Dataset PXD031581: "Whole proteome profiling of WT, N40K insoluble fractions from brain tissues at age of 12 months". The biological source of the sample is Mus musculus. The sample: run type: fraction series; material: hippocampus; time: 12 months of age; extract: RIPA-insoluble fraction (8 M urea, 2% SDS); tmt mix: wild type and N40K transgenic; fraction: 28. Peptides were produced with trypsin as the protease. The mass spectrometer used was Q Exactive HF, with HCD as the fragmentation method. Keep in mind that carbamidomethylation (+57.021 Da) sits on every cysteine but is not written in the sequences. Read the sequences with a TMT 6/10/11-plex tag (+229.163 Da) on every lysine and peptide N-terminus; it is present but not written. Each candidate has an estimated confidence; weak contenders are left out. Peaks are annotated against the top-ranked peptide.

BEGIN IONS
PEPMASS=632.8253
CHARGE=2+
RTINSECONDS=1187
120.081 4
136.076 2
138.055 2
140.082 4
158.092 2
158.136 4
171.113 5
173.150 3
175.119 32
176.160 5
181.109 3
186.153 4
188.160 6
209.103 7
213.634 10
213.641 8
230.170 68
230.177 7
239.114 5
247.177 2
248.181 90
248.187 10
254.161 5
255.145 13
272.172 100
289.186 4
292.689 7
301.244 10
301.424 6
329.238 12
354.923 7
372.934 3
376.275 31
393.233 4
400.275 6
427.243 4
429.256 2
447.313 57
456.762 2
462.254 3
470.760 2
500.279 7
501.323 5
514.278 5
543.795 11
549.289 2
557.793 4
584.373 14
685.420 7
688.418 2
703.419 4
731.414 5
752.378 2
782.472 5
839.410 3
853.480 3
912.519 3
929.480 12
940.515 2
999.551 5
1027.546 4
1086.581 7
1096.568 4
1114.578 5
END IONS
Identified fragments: 158.092 y1-NH3 | 175.119 y1 | 230.170 intact tag | 254.161 y2-H2O | 255.145 y2-NH3 | 272.172 y2 | 301.244 a1 | 329.238 b1 | 400.275 b2 | 501.323 b3 | 703.419 a5 | 731.414 b5 | 929.480 b7-CH4SO
Rank 1: VATTEM[Oxidation]DPR
How sure: secure
Other possibilities: n/a
Modifications: oxidation on M6; Elemental formula: C49[13C]4H90N13[15N]O19S; Calculated monoisotopic mass: 1263.6332 Da; Mass error: +2.3 ppm; Matched intensity: 40%; Bond coverage: 6 of 8; Protein match: EPM2A-interacting protein 1 (Epm2aip1, Q8VEH5); Protein positions: 587-595; Protein's organism: Mus musculus; Observed mass: 1263.636 Da; Residues whose order the peaks leave open: T4-E5, M6-D7